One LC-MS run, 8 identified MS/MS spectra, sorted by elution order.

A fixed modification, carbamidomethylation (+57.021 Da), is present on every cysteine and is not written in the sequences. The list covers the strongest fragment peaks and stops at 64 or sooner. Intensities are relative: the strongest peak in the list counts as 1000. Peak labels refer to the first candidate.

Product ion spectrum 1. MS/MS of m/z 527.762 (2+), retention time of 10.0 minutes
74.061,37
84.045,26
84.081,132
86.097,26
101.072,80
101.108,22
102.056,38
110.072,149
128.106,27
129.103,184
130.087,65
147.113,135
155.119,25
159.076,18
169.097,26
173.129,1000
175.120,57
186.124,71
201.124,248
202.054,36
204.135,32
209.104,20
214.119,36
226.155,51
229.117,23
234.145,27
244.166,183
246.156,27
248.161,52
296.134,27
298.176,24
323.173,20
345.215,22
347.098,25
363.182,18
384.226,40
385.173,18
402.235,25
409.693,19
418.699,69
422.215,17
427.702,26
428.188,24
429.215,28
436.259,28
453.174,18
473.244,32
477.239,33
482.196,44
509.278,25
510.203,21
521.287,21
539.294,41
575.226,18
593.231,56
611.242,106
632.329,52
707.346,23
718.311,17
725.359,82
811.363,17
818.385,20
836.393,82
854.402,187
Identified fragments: a1 (74.061) | immonium E-H2O (84.045) | immonium K-NH3 (84.081) | immonium K (101.108) | immonium E (102.056) | immonium H (110.072) | y1-H2O (129.103) | y1-NH3 (130.087) | y1 (147.113) | int(GT) (159.076) | a2 (173.129) | b2 (201.124) | y2-H2O (226.155) | int(VE) (229.117) | y2 (244.166) | int(HGT) (296.134) | y3 (345.215) | y7++ (363.182) | y4-H2O (384.226) | y4 (402.235) | y8-H2O++ (418.699) | y8++ (427.702) | int(EGEH) (453.174) | y9++ (477.239) | y5-H2O (521.287) | y5 (539.294) | y7-H2O (707.346) | y7 (725.359) | b8 (811.363) | y8-H2O (836.393) | y8 (854.402)
Candidates:
* TVEGEHGTPK 0.99
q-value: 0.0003

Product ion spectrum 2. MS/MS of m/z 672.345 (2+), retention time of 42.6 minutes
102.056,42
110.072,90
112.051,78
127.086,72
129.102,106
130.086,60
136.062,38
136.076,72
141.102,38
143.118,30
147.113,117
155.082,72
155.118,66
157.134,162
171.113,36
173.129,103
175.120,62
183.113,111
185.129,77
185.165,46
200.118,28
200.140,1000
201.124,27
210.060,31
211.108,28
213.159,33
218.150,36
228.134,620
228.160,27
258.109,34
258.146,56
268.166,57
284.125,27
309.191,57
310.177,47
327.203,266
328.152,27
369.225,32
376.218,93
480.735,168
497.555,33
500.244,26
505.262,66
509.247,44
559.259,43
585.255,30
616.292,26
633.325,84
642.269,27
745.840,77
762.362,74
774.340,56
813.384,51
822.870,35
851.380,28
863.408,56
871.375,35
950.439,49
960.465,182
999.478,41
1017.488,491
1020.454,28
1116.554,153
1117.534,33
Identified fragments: immonium E (102.056) | int(GP-CO) (127.086) | y1-H2O (129.102) | y1-NH3 (130.086) | y1 (147.113) | int(GP) (155.082) | int(LV-CO) (185.165) | a2 (200.140) | y2-NH3 (201.124) | b2-NH3 (211.108) | int(LV) (213.159) | y2 (218.150) | b2 (228.134) | int(EQ) (258.109) | b3-H2O (309.191) | b3-NH3 (310.177) | b3 (327.203) | int(PTE) (328.152) | y4 (376.218) | y9++ (480.735) | y10-H2O++ (500.244) | y5 (505.262) | y10++ (509.247) | int(PTEQE) (585.255) | y6-NH3 (616.292) | y6 (633.325) | y7 (762.362) | y8 (863.408) | y9 (960.465) | y10-H2O (999.478) | y10 (1017.488) | y11 (1116.554)
Candidates:
* NLVGPTEQESAAK 0.99
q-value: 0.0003

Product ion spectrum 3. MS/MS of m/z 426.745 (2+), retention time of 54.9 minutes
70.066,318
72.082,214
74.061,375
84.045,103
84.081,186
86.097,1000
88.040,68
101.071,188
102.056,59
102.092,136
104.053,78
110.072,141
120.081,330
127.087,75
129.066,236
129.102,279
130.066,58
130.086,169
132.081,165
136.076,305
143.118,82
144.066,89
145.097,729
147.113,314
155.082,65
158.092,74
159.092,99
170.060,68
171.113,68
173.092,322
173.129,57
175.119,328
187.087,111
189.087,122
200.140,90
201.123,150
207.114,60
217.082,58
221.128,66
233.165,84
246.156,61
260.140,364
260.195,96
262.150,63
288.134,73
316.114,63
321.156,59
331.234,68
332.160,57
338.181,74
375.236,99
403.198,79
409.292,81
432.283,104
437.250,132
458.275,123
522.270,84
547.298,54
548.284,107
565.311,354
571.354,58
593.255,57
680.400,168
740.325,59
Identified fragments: a1 (74.061) | immonium K-NH3 (84.081) | immonium L/I (86.097) | immonium F (120.081) | y1-H2O (129.102) | y1-NH3 (130.086) | a2 (145.097) | y1 (147.113) | b2-H2O (155.082) | b2 (173.092) | y2 (260.195) | y3 (331.234) | b4-H2O (403.198) | y4 (432.283) | y6 (680.400)
Candidates:
* TATFTALK 0.99
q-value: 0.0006

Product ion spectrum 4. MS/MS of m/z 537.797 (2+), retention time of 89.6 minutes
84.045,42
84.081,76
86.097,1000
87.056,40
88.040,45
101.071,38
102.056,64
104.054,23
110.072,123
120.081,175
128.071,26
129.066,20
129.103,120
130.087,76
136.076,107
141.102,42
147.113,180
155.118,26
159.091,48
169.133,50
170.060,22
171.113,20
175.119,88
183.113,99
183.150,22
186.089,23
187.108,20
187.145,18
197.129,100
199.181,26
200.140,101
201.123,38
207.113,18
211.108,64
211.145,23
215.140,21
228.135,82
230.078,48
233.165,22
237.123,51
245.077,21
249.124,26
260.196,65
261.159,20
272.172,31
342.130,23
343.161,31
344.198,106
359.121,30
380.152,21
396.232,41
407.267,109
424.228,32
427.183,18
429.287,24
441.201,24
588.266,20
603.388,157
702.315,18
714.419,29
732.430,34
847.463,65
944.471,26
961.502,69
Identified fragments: immonium E-H2O (84.045) | immonium K-NH3 (84.081) | immonium L/I (86.097) | immonium N (87.056) | immonium D (88.040) | immonium E (102.056) | immonium F (120.081) | y1-H2O (129.103) | y1-NH3 (130.087) | y1 (147.113) | int(PV-CO) (169.133) | int(PV) (197.129) | a2 (200.140) | b2-NH3 (211.108) | b2 (228.135) | int(ND) (230.078) | int(FL-CO) (233.165) | int(DE) (245.077) | y2 (260.196) | int(FL) (261.159) | int(DEP) (342.130) | b3 (343.161) | int(PVF) (344.198) | int(NDE) (359.121) | y3 (407.267) | y7++ (424.228) | int(DEPV) (441.201) | y5 (603.388) | y6-H2O (714.419) | y6 (732.430) | y7 (847.463) | y8-NH3 (944.471) | y8 (961.502)
Candidates:
* INDEPVFLK 0.99
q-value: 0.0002

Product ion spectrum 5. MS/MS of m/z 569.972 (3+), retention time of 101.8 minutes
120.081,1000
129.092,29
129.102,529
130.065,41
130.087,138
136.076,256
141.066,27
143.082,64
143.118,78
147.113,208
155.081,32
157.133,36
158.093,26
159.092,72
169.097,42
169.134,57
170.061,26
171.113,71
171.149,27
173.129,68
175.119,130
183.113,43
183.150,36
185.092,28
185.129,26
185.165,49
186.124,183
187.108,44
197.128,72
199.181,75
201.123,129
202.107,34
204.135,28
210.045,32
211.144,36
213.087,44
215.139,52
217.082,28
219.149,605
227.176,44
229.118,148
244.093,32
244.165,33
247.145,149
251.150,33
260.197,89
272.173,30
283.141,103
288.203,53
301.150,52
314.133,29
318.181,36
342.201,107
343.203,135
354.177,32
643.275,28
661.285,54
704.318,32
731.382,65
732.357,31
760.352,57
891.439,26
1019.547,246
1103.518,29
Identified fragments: immonium F (120.081) | y1-H2O (129.102) | y1-NH3 (130.087) | int(AA) (143.082) | int(VA-CO) (143.118) | y1 (147.113) | int(VA) (171.113) | int(PD-CO) (185.092) | int(GK) (186.124) | int(EV-CO) (201.123) | int(PD) (213.087) | int(DT) (217.082) | a2 (219.149) | int(EV) (229.118) | int(ADG) (244.093) | b2 (247.145) | y2 (260.197) | int(DGK) (301.150) | int(PDT) (314.133) | b3 (318.181) | int(EVI) (342.201) | int(PDTFAE) (661.285) | y14++ (731.382) | y9 (1019.547)
Candidates:
* FVAADGKPDTFAEVIK 0.90
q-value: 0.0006

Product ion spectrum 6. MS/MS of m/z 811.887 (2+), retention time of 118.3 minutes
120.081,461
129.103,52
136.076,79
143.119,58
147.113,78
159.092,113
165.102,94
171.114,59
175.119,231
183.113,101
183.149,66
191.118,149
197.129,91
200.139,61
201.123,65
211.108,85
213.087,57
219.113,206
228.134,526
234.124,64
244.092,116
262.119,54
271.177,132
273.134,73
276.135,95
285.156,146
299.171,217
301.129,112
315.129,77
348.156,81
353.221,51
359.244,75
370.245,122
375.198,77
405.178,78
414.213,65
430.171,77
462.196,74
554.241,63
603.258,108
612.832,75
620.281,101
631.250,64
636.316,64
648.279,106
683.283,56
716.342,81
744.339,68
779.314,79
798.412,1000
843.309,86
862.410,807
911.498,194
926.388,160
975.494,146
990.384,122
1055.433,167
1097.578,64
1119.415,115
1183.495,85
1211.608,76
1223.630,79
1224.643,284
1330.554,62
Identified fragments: immonium F (120.081) | immonium W (159.092) | y1 (175.119) | a2 (191.118) | b2 (219.113) | int(AEN) (315.129) | b3 (348.156) | int(NWI) (414.213) | int(ENW) (430.171) | b4 (462.196) | a5 (620.281) | b5-NH3 (631.250) | y5 (636.316) | b5 (648.279) | b6-NH3 (744.339) | y7-CH4SO (798.412) | y7 (862.410) | y8-CH4SO (911.498) | y8 (975.494) | y9-CH4SO (1097.578)
Candidates:
* FAENWIPENM[Oxidation]LSR 0.99
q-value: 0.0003

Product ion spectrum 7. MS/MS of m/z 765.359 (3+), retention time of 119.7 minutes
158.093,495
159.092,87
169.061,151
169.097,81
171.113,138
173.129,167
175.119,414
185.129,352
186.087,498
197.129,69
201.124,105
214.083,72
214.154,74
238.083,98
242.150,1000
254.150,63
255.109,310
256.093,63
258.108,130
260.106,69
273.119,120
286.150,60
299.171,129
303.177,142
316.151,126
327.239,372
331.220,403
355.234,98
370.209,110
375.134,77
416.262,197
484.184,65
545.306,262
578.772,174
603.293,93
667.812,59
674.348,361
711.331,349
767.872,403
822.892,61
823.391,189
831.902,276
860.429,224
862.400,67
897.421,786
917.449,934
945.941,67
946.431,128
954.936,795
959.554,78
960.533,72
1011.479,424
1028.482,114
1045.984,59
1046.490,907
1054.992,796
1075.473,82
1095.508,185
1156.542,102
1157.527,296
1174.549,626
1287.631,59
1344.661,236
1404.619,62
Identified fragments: a2 (158.093) | b2-NH3 (169.061) | int(SL-CO) (173.129) | y1 (175.119) | b2 (186.087) | int(SL) (201.124) | b3-H2O (255.109) | b3-NH3 (256.093) | int(MQ) (260.106) | b3 (273.119) | int(SLD) (316.151) | y2 (331.220) | int(DMQ) (375.134) | y10++ (603.293) | y11++ (667.812) | y12++ (711.331) | y13++ (767.872) | y14-H2O++ (822.892) | y14-NH3++ (823.391) | y14++ (831.902) | y7 (862.400) | y15++ (897.421) | y16++ (954.936) | y17++ (1011.479) | y18-H2O++ (1045.984) | y18++ (1054.992) | y9-NH3 (1075.473) | y12-NH3 (1404.619)
Candidates:
* NASLDMQLSELTEASEEDRR 0.99
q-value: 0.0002
Looks chimeric with: LAGLQEGWEELQR (2+), giving b2 (185.129) | b3 (242.150) | y2 (303.177) | b4 (355.234) | y3 (416.262) | y4 (545.306) | y5 (674.348) | y6 (860.429) | y7 (917.449) | y8 (1046.490) | y9 (1174.549) | y10 (1287.631) | y11 (1344.661)

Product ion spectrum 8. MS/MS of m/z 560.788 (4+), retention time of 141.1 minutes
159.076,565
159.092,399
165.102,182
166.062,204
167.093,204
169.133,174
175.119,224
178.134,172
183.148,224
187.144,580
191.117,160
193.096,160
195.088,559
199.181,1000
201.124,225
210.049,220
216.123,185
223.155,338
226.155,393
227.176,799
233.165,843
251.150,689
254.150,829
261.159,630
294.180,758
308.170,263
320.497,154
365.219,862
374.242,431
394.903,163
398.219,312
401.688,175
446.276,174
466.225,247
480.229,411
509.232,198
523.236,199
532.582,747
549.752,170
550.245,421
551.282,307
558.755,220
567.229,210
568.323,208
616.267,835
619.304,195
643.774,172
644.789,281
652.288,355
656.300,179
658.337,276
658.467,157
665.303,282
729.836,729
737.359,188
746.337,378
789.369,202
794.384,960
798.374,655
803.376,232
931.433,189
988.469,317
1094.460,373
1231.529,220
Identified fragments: b2 (159.076) | immonium W (159.092) | int(HG-CO) (167.093) | int(HG) (195.088) | int(LI-CO) (199.181) | int(LH-CO) (223.155) | int(LI) (227.176) | int(IF-CO) (233.165) | int(LH) (251.150) | b3-H2O (254.150) | int(IF) (261.159) | y2 (294.180) | int(LHG) (308.170) | y3 (365.219) | int(LIF) (374.242) | int(FLH) (398.219) | y8++ (466.225) | y15+++ (532.582) | y10-H2O++ (549.752) | y10-NH3++ (550.245) | y5 (551.282) | y10++ (558.755) | y11++ (616.267) | y17+++ (619.304) | y12++ (644.789) | y14++ (729.836) | y6 (737.359) | y15-H2O++ (789.369) | y7 (794.384) | y15++ (798.374) | y8 (931.433) | y9 (988.469) | y11 (1231.529)
Candidates:
* GTLIFLHGLGDQGHGWADAFK 0.99
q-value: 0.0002

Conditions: Species in the dataset: Caenorhabditis elegans and Homo sapiens. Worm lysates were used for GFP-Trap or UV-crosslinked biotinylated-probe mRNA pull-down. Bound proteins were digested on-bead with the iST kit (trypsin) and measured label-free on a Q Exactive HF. For digestion, trypsin was used. Spectra from Q Exactive HF, fragmentation method HCD.